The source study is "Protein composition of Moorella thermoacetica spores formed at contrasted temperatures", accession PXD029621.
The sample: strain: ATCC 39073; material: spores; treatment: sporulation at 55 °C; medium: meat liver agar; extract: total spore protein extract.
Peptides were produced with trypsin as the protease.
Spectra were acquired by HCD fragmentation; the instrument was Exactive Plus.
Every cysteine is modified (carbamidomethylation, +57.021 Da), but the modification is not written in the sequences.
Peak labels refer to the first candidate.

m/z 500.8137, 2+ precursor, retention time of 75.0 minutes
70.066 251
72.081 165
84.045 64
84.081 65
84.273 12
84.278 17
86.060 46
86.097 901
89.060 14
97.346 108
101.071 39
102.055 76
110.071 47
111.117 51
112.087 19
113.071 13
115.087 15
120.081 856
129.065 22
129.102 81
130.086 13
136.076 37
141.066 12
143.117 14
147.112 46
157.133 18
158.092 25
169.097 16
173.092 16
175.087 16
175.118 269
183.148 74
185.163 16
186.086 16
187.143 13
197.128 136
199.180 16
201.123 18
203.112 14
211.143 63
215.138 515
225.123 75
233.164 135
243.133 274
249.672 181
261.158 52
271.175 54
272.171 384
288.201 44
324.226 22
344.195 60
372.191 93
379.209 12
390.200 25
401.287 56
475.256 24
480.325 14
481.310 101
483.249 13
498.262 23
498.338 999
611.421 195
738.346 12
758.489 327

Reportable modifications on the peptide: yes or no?
The answer is no.

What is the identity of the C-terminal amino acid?
Arginine [R].

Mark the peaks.
y(1) +R (175.118) | y(2) +L (288.201) | y(3) +L (401.287) | y(4) +P (498.338) | y(4)^2+ (249.672) | y(5) +L (611.421) | y(6) +F (758.489) | b(2) +EL (243.133) | b(3) +F (390.200) | y(1)-NH3 (158.092) | y(2)-NH3 (271.175) | y(4)-H2O (480.325) | y(4)-NH3 (481.310) | b(2)-H2O (225.123) | b(3)-H2O (372.191) | a(1) (102.055) | a(2) (215.138) | internal-LP-CO (183.148) | internal-LP (211.143) | internal-LF-CO (233.164) | internal-LF (261.158) | internal-LPL (324.226) | immonium P (70.066) | immonium E-H2O (84.045) | immonium L/I (86.097) | immonium R-NH3 (112.087) | immonium F (120.081)

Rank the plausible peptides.
ELFLPLLR
Conf.: 99%

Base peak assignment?
The identity of the m/z 498.338 peak is y(4): the last 4 residues (PLLR), charge 1+.

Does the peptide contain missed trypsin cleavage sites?
Missed cleavages: none.

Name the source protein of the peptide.
Uroporphyrinogen-III decarboxylase-like protein (Moth_2111, Q2RGN6), residues 207 to 214 (not unique: other genes encoding it, 3).

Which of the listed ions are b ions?
b2 and b3.